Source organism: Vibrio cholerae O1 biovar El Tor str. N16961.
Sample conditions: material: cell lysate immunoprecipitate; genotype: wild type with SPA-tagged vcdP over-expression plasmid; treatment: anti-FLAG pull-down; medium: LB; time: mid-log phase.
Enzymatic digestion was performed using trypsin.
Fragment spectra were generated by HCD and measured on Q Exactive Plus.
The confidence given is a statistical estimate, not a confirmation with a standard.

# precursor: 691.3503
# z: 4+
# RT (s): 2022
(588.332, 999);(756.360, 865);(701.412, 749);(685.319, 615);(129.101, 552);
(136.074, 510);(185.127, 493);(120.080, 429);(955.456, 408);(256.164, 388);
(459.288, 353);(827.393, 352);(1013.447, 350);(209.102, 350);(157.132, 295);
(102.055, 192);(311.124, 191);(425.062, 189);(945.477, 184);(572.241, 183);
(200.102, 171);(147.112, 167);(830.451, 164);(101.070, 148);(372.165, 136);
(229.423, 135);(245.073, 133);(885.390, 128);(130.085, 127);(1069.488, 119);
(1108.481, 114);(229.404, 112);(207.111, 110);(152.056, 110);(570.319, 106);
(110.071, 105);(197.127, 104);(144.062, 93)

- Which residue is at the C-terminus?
  That is lysine (K).

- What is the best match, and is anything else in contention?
  AHYAELAAQIDKTGAYNDEIEAQLK, highly likely

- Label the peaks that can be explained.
    147.112 y1 +K
  459.288 y4 +AQL
  588.332 y5 +E
  701.412 y6 +I
  830.451 y7 +E
  945.477 y8 +D
  209.102 b2 +AH
  372.165 b3 +Y
  572.241 b5 +AE
  685.319 b6 +L
  756.360 b7 +A
  827.393 b8 +A
  955.456 b9 +Q
  129.101 y1-H2O
  130.085 y1-NH3
  570.319 y5-H2O
  157.132 internal LA-CO
  185.127 internal LA
  200.102 internal AQ
  245.073 internal DE
  256.164 internal LAA
  101.070 Imm-Q
  102.055 Imm-E
  110.071 Imm-H
  136.074 Imm-Y

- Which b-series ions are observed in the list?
  b2, b3, b5, b6, b7, b8 and b9.